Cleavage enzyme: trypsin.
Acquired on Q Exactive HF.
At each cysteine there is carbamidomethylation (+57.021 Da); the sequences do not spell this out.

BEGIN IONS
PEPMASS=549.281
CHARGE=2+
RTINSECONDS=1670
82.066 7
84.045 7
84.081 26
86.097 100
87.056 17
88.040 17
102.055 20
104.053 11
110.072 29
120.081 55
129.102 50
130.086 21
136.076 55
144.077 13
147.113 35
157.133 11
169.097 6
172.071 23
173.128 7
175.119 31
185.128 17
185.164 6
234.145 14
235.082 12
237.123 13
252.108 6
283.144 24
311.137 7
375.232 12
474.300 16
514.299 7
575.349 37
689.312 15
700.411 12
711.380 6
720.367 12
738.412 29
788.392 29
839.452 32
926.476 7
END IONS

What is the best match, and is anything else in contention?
{"NGSTYTVTVR": 0.99}

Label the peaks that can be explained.
136.076 immonium Y, 575.349 y5, 839.452 y7, 175.119 y1, 738.412 y6, 172.071 b2, 87.056 a1, 474.300 y4, 144.077 a2, 375.232 y3, 926.476 y8